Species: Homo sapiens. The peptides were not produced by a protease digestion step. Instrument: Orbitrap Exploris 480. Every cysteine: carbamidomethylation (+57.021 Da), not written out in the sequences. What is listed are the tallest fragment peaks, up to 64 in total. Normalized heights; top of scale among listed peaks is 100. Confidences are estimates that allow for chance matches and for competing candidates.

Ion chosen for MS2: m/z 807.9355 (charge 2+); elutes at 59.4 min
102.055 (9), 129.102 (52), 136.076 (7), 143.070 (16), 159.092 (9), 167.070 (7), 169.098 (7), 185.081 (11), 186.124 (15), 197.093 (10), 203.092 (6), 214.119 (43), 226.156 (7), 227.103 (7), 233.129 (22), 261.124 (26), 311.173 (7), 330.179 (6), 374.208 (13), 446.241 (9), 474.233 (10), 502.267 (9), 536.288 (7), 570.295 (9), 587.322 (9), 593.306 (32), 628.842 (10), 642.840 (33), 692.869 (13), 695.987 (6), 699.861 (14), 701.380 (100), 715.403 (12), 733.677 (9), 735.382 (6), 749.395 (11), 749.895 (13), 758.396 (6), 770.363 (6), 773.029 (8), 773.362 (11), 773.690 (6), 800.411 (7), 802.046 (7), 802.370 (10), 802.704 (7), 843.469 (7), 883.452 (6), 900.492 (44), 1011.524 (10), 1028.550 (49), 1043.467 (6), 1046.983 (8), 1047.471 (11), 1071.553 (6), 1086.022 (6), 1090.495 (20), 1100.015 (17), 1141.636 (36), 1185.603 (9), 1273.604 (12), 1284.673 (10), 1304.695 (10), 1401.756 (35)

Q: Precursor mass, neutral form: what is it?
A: (m/z − 1.00728) × 2 = 1613.856 Da.

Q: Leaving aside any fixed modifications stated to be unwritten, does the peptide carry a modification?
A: Nope.

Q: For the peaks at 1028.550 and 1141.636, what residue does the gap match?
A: The residue mass of leucine or isoleucine (L/I) is 113.084, which matches the gap of 113.086.

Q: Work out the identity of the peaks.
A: y7 at 843.469 | y8 at 900.492 | y9 at 1028.550 | y10 at 1141.636 | y11 at 1304.695 | y12 at 1401.756 | y12^2 at 701.380 | y13^2 at 758.396 | b2 at 214.119 | b3 at 311.173 | b4 at 474.233 | b5 at 587.322 | b11 at 1284.673 | b11^2 at 642.840 | b12^2 at 699.861 | b13^2 at 749.395 | y9-17 at 1011.524 | y12-17^2 at 692.869 | b2-17 at 197.093 | b5-17 at 570.295 | a2 at 186.124 | a4 at 446.241 | internal PY-28 at 233.129 | internal PY at 261.124 | internal PYL at 374.208 | internal PYLQ at 502.267 | imm. Y at 136.076 | b13^2 M+1 at 749.895

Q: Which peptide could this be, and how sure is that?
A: {"VNPYLQGQRLDNVV": "99%"}

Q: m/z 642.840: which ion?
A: The ion b11^2 accounts for m/z 642.840: the first 11 residues (VNPYLQGQRLD), charge 2+.

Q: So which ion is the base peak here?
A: m/z 701.380 corresponds to y12^2, i.e. the last 12 residues (PYLQGQRLDNVV), charge 2+.

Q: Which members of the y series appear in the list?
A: y7, y8, y9, y10, y11, y12 and y13.

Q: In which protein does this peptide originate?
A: Neuroendocrine protein 7B2 (SCG5, P05408), residues 183 to 196.